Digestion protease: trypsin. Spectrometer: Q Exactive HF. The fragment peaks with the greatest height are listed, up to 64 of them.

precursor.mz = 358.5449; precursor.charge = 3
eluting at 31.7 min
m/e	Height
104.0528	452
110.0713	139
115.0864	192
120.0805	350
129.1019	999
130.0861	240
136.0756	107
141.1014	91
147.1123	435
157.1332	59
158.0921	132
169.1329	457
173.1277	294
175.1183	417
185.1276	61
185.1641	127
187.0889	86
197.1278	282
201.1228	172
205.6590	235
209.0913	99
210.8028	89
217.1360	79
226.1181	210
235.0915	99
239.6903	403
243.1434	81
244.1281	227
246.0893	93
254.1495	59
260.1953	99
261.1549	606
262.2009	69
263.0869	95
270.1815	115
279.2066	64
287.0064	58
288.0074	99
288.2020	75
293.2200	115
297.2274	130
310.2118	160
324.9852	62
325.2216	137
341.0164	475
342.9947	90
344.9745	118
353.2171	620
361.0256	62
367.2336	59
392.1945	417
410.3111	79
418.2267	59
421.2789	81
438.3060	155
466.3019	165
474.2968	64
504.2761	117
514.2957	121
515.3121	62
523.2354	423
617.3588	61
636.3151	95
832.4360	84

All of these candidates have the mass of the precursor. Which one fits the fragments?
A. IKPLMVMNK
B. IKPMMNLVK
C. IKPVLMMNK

C: IKPVLMMNK. b and y ions matched: 4 for A, 2 for B and 7 for C.

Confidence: firm, 99%
Assignments: {"imm(M)": 104.05, "y1-H2O": 129.10, "y1-NH3": 130.09, "y1": 147.11, "y2-H2O": 243.14, "y2-NH3": 244.13, "y2": 261.15, "int PVL": 310.21, "int KPV": 325.22, "y3": 392.19, "a4": 410.31, "b4-NH3": 421.28, "b4": 438.31, "y4": 523.24, "y5": 636.32, "y7": 832.44}